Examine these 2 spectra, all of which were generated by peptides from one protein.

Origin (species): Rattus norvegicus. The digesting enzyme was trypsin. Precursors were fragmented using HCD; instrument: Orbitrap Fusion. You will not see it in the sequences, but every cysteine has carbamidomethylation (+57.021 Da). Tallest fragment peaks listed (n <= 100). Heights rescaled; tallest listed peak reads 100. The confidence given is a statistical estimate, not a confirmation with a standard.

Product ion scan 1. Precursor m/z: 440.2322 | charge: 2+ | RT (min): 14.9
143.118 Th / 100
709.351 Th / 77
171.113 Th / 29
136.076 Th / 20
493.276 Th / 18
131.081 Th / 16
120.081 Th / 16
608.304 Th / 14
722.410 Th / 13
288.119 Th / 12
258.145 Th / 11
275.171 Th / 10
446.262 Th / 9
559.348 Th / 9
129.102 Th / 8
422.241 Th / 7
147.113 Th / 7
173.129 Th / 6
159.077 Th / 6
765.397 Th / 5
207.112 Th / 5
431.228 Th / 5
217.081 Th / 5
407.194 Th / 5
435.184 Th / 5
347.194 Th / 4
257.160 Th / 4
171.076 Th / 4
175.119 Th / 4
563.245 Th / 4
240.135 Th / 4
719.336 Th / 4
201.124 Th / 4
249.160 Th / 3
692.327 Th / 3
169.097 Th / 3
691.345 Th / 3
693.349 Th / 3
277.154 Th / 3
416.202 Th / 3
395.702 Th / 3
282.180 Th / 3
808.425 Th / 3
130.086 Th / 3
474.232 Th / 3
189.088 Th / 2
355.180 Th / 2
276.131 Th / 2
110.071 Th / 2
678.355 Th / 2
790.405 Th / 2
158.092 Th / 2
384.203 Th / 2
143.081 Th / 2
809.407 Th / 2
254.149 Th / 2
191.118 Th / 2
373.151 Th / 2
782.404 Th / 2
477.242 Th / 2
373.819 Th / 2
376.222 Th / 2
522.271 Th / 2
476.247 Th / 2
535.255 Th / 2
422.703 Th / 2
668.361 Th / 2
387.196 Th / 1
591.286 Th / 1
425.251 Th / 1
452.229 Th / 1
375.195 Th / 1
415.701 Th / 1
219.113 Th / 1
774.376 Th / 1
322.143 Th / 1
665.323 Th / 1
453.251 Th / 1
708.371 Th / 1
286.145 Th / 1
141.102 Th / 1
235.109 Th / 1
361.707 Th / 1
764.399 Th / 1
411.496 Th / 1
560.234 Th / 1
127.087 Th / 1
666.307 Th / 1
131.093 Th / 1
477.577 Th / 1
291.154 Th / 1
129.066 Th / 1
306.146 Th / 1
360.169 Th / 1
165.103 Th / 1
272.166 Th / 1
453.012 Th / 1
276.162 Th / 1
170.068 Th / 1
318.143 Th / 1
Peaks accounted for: 147.113 is y1 +K, 275.171 is y2 +Q, 422.241 is y3 +F, 493.276 is y4 +A, 608.304 is y5 +D, 709.351 is y6 +T, 355.180 is y6²⁺, 808.425 is y7 +V, 171.113 is b2 +AV, 129.102 is y1-H2O, 130.086 is y1-NH3, 257.160 is y2-H2O, 258.145 is y2-NH3, 476.247 is y4-NH3, 691.345 is y6-H2O, 692.327 is y6-NH3, 790.405 is y7-H2O, 254.149 is b3-H2O, 143.118 is a2, 431.228 is p-H2O²⁺, 173.129 is int. VT-CO, 189.088 is int. TD-CO, 191.118 is int. AF-CO, 201.124 is int. VT, 217.081 is int. TD, 219.113 is int. AF, 288.119 is int. TDA, 435.184 is int. TDAF, 120.081 is imm(F)
Putative peptide: AVTDAFQK
Confidence: 99%

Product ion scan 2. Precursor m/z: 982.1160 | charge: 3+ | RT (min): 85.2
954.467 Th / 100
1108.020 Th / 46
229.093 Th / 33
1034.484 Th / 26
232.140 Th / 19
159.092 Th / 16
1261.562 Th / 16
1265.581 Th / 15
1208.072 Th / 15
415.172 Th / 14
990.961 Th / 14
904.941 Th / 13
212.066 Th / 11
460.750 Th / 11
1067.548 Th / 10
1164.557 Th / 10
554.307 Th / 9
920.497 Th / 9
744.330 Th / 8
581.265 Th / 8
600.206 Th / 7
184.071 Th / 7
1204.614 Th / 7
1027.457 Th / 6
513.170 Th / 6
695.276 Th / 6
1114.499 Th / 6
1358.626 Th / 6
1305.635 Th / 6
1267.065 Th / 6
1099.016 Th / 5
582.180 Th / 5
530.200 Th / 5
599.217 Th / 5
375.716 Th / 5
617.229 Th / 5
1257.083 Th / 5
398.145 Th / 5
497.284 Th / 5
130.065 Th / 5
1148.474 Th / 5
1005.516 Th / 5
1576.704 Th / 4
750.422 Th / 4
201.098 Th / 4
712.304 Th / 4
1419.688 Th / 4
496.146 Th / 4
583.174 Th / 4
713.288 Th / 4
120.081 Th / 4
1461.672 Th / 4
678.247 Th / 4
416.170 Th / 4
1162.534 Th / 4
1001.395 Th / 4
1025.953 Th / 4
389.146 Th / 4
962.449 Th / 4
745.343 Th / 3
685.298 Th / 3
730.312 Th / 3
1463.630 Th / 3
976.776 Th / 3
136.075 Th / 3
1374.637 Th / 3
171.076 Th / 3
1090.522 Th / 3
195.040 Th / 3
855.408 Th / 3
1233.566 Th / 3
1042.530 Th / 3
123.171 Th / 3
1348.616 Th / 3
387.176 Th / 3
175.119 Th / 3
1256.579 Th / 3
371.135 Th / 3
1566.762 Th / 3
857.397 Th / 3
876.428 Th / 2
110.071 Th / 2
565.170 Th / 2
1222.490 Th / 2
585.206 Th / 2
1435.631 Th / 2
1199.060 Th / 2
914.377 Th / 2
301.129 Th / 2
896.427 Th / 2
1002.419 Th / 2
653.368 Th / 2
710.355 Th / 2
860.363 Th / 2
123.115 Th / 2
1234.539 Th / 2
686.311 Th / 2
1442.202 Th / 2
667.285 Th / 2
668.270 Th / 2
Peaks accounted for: 175.119 is y1 +R, 232.140 is y2 +G, 581.265 is y5 +SFD, 744.330 is y6 +Y, 954.467 is y8 +PI, 1067.548 is y9 +I, 1204.614 is y10 +H, 1419.688 is y12 +NT, 710.355 is y12²⁺, 1566.762 is y13 +F, 876.428 is y15²⁺ +GQ, 904.941 is y16²⁺ +G, 962.449 is y17²⁺ +D, 990.961 is y18²⁺ +G, 1034.484 is y19²⁺ +S, 1108.020 is y20²⁺ +F, 1164.557 is y21²⁺ +I, 1208.072 is y22²⁺ +S, 1265.581 is y23²⁺ +D, 1358.626 is y24²⁺ +W, 229.093 is b2 +NN, 415.172 is b3 +W, 530.200 is b4 +D, 617.229 is b5 +S, 730.312 is b6 +I, 896.427 is y16-NH3²⁺, 1025.953 is y19-NH3²⁺, 1099.016 is y20-H2O²⁺, 1199.060 is y22-H2O²⁺, 1256.579 is y23-H2O²⁺, 1257.083 is y23-NH3²⁺, 212.066 is b2-NH3, 398.145 is b3-NH3, 513.170 is b4-NH3, 599.217 is b5-H2O, 600.206 is b5-NH3, 712.304 is b6-H2O, 713.288 is b6-NH3, 860.363 is b7-NH3, 201.098 is a2, 387.176 is a3, 301.129 is int. NW, 371.135 is int. WDS-H2O, 389.146 is int. WDS, 110.071 is imm(H), 120.081 is imm(F), 136.075 is imm(Y), 159.092 is imm(W)
Putative peptide: NNWDSIFSGDGGQFNTHIPIYSFDGR
Confidence: 99%

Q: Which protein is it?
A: Collagen alpha-1(XV) chain (Col15a1, A6IJD5).

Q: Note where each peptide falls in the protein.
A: AVTDAFQK (109-116), NNWDSIFSGDGGQFNTHIPIYSFDGR (1284-1309).

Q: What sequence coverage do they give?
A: Residues covered: 34; residues in the protein: 1387; coverage: 2%.